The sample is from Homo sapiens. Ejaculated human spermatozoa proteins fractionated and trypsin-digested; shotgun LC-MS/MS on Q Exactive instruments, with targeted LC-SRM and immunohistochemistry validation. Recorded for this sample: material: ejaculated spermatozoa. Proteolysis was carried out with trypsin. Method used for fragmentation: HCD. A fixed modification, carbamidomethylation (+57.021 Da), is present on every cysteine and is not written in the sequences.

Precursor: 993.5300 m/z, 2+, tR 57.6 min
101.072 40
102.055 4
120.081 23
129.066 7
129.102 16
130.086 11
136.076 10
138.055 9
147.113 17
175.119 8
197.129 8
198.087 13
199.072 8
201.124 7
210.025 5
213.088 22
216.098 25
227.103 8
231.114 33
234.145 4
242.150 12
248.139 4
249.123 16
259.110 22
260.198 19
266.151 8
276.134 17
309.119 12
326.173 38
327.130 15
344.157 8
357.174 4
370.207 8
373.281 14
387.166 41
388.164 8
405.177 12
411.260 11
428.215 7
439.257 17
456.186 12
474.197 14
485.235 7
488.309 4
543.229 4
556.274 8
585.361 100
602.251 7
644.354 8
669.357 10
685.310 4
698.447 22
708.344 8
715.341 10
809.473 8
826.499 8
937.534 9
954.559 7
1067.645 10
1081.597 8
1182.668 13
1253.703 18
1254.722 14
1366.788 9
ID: Q[+0.9840]FQSQLADLQQLPDILK
Conf.: 75%
Other possibilities: QFQ[+0.9840]SQLADLQQLPDILK, probability 15%; QFQSQ[+0.9840]LADLQQLPDILK, probability 5%
Same sequence; the site is what is uncertain.
Protein's organism: Homo sapiens
Fragment annotation for the first candidate:
101.072 40 imm(Q)
102.055 4 a1
120.081 23 imm(F)
129.066 7 unassigned
129.102 16 y1-H2O
130.086 11 y1-NH3
136.076 10 unassigned
138.055 9 unassigned
147.113 17 y1
175.119 8 unassigned
197.129 8 unassigned
198.087 13 int. QS-H2O
199.072 8 unassigned
201.124 7 unassigned
210.025 5 unassigned
213.088 22 int. PD
216.098 25 int. QS
227.103 8 unassigned
231.114 33 unassigned
234.145 4 unassigned
242.150 12 int. QL
248.139 4 int. FQ-CO
249.123 16 a2
259.110 22 b2-H2O
260.198 19 y2
266.151 8 unassigned
276.134 17 int. FQ
309.119 12 unassigned
326.173 38 int. LPD
327.130 15 unassigned
344.157 8 int. QSQ
357.174 4 int. DLQ
370.207 8 int. LQQ
373.281 14 y3
387.166 41 b3-H2O
388.164 8 unassigned
405.177 12 b3
411.260 11 unassigned
428.215 7 int. QLAD
439.257 17 int. LPDI
456.186 12 unassigned
474.197 14 b4-H2O
485.235 7 int. DLQQ
488.309 4 y4
543.229 4 unassigned
556.274 8 unassigned
585.361 100 y5
602.251 7 b5-H2O
644.354 8 unassigned
669.357 10 unassigned
685.310 4 unassigned
698.447 22 y6
708.344 8 unassigned
715.341 10 b6-H2O
809.473 8 y7-NH3
826.499 8 y7
937.534 9 y8-NH3
954.559 7 y8
1067.645 10 y9
1081.597 8 unassigned
1182.668 13 y10
1253.703 18 y11
1254.722 14 unassigned
1366.788 9 y12